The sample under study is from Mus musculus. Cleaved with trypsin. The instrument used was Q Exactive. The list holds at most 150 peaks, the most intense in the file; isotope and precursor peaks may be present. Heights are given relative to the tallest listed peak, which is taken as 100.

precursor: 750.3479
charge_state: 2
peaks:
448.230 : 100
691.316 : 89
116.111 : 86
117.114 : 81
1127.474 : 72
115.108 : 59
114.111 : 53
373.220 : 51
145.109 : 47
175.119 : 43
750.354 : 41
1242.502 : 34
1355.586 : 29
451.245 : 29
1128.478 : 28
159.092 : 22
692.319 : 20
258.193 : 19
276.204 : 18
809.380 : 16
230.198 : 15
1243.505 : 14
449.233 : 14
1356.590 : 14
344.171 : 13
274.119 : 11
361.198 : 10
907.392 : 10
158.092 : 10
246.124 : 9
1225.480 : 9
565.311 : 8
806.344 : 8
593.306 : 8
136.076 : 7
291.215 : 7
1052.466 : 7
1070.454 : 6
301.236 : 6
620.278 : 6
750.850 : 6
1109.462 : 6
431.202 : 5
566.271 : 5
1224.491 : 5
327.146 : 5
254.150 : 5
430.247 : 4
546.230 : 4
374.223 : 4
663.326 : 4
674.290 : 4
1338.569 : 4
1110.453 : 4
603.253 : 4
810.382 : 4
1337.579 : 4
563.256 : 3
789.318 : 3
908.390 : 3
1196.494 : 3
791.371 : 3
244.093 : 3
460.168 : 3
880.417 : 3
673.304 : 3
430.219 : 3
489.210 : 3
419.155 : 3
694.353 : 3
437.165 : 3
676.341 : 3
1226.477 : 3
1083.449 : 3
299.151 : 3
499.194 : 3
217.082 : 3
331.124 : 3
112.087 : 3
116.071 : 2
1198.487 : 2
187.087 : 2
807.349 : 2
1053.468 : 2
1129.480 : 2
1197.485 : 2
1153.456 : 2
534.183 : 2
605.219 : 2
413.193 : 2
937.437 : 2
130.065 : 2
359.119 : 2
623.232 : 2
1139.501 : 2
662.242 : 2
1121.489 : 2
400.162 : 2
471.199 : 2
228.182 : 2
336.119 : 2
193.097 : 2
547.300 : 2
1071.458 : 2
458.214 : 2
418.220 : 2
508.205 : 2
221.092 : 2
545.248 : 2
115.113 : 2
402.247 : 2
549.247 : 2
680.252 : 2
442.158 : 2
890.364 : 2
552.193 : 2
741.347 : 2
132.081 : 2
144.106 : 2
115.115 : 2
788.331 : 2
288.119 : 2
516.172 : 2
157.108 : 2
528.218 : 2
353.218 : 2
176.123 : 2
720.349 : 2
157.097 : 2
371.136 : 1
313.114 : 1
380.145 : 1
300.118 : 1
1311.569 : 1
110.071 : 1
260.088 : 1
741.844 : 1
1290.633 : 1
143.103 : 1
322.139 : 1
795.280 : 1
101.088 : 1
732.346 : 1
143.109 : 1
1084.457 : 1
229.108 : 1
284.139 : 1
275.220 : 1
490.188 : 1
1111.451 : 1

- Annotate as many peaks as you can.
  112.087: R-17 immonium; 114.111: reporter; 115.108: reporter; 115.113: reporter; 115.115: reporter; 116.111: reporter; 117.114: reporter; 136.076: Y immonium; 145.109: tag ion; 157.108: y1-18; 158.092: y1-17; 159.092: W immonium; 175.119: y1; 176.123: y1 iso1; 193.097: internal GY-28; 217.082: internal TD; 221.092: internal GY; 230.198: a1; 244.093: internal DAG; 246.124: internal SW-28; 258.193: b1; 260.088: internal GDS; 274.119: internal SW; 288.119: internal TDA; 322.139: internal GYT; 331.124: internal AGDS; 336.119: internal N[+0.9840]GY; 344.171: y2-17; 359.119: internal DAGD; 361.198: y2; 373.220: b2; 374.223: b2 iso1; 380.145: internal YTD; 402.247: a3; 430.219: y3-18; 431.202: y3-17; 437.165: internal N[+0.9840]GYT; 448.230: y3; 449.233: y3 iso1; 545.248: y4-18; 546.230: y4-17; 563.256: y4; 565.311: a4; 593.306: b4; 603.253: y5-17; 620.278: y5; 673.304: y6-18; 674.290: y6-17; 676.341: b5-18; 691.316: y6; 692.319: y6 iso1; 694.353: b5; 741.347: p-18^2; 741.844: p-18^2 iso1; 788.331: y7-18; 789.318: y7-17; 791.371: b6-18; 806.344: y7; 807.349: y7 iso1; 809.380: b6; 810.382: b6 iso1; 880.417: b7; 890.364: y8-17; 907.392: y8; 908.390: y8 iso1; 937.437: b8; 1052.466: b9; 1053.468: b9 iso1; 1070.454: y9; 1071.458: y9 iso1; 1109.462: y10-18; 1121.489: b10-18; 1127.474: y10; 1128.478: y10 iso1; 1129.480: y10 iso2; 1139.501: b10; 1224.491: y11-18; 1225.480: y11-17; 1226.477: y11-17 iso1; 1242.502: y11; 1243.505: y11 iso1

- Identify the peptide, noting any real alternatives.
  [+144.1021]-LN[+0.9840]GYTDAGDSWR
Certainty: near certain
Other possibilities: none

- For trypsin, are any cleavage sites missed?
  No missed cleavages.